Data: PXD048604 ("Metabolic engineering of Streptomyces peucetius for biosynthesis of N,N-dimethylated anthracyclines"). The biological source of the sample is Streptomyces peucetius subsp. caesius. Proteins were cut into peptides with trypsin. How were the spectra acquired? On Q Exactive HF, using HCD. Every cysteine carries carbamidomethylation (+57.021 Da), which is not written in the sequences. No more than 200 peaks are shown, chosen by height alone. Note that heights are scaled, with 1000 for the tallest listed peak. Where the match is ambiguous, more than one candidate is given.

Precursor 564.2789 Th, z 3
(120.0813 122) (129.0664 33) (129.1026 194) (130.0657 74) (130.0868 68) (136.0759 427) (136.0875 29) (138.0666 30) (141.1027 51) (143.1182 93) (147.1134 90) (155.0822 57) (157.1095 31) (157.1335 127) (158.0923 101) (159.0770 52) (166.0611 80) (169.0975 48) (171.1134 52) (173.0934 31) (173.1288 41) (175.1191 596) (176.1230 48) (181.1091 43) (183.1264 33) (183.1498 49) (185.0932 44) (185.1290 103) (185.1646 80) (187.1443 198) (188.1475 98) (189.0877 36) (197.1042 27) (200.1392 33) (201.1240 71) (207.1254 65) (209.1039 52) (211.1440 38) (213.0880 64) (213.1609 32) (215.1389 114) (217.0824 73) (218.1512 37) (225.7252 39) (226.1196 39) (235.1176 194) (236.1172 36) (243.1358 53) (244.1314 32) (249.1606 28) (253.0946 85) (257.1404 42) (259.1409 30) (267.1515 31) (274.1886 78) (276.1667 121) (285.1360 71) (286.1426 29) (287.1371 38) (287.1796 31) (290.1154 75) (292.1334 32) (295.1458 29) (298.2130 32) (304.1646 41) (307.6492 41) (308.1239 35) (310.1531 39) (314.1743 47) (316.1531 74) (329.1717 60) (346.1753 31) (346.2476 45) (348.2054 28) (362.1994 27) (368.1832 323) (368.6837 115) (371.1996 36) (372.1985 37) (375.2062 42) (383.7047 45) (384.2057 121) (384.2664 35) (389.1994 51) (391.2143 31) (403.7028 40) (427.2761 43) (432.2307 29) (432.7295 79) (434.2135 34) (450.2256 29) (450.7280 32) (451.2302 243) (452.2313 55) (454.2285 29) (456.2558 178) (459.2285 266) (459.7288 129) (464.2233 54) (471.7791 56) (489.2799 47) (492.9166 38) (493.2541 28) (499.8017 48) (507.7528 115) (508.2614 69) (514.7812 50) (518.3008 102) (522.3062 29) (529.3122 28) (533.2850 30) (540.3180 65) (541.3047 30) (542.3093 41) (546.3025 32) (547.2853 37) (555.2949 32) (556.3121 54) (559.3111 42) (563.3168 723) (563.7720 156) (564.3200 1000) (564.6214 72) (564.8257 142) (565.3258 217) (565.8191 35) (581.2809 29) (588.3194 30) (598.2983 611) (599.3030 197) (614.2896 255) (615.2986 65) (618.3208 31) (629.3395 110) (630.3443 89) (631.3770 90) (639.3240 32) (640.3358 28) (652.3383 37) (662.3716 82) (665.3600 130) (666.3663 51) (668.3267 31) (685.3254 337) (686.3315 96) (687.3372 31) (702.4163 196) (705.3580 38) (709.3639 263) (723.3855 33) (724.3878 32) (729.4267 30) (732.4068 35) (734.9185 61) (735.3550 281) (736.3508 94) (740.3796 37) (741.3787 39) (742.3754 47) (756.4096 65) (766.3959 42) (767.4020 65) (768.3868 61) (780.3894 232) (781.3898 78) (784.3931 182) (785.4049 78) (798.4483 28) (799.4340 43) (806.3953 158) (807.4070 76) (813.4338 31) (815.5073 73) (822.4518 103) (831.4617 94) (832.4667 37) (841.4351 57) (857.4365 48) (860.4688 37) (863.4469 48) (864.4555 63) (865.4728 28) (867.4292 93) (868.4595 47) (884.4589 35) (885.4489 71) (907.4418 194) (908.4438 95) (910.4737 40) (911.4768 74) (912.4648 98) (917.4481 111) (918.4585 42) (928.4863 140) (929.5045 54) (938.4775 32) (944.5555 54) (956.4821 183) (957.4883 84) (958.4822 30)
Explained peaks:
598.2983	y4
175.1191	y1
685.3254	b6
368.1832	y5++
735.3550	y5
614.2896	b5
451.2302	y3
599.3030	y4 M+1
907.4418	y7
956.4821	b9
784.3931	b7
806.3953	y6
928.4863	a9
120.0813	imm(F)
368.6837	y5++ M+1
158.0923	y1-NH3
686.3315	b6 M+1
908.4438	y7 M+1
867.4292	b8-H2O
957.4883	b9 M+1
885.4489	b8
615.2986	b5 M+1
452.2313	y3 M+1
176.1230	y1 M+1
304.1646	y2
307.6492	b5++
403.7028	y6++
310.1531	TAH internal
226.1196	y3++
287.1371	y2-NH3
492.9166	y12+++
371.1996	b3
938.4775	b9-H2O
687.3372	b6 M+2
157.1095	y1-H2O
454.2285	y7++
286.1426	DAV internal
493.2541	y12+++ M+1
Hits:
#1 VDRQDAVTAHFFER - high
PTMs: none
Molecular formula: C74H111N23O23
Theoretical neutral mass: 1689.8223 Da
Mass error: -4.4 ppm
Intensity explained: 29%
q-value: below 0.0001
Measured neutral mass: 1689.815 Da
Residues the ladder does not order: V1-D2, Q4-D5
Probably mixed in: ALLEALGDKAK, 2+, precursor 564.84. Ions: y1 147.1134, b2 185.1290, y2 218.1512, b3 298.2130, y3 346.2476, y6 631.3770, y7 702.4163, y8 831.4617